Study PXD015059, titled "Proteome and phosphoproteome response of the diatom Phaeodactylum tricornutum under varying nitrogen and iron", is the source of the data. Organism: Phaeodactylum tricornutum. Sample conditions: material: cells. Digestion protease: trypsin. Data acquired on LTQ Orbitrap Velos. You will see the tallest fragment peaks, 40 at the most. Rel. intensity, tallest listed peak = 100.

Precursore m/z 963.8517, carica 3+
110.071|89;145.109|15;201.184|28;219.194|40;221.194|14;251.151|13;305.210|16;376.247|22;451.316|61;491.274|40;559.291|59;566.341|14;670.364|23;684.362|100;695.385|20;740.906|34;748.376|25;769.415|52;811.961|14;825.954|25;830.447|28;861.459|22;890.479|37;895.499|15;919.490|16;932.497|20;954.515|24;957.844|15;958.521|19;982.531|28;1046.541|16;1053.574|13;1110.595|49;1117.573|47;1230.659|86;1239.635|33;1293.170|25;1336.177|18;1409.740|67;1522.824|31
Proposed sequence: [iTRAQ8plex]-ADQEIANALHLGLQ[Deamidated]GASSIEDK[iTRAQ8plex]
Estimated confidence: 99%
Modifications: an iTRAQ 8-plex tag on the N-terminus, deamidation on Q14 and an iTRAQ 8-plex tag on K22
Elemental formula: C110[13C]14H205N33[15N]2O43
Calculated mass: 2888.5341 Da
Precursor error: -0.3 ppm
Bonds covered: 19 of 21
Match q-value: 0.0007
Taxon: Phaeodactylum tricornutum
Neutral mass: 2888.533 Da
Order taken from the database: Q3-E4, S18-I19
Assignments: y1+ 451.316 | y2+ 566.341 | y3+ 695.385 | y5+ 895.499 | y6+ 982.531 | y7+ 1053.574 | y8+ 1110.595 | y9+ 1239.635 | y11+ 1409.740 | y12+ 1522.824 | y13++ 830.447 | b1+ 376.247 | b2+ 491.274 | b4+ 748.376 | b5+ 861.459 | b6+ 932.497 | b7+ 1046.541 | b8+ 1117.573 | b9+ 1230.659 | b10++ 684.362 | b11++ 740.906 | b12++ 769.415 | b13++ 825.954 | b14++ 890.479 | b16++ 954.515 | p-H2O+++ 957.844 | LH internal 251.151 | imm(H) 110.071 | tag ion 305.210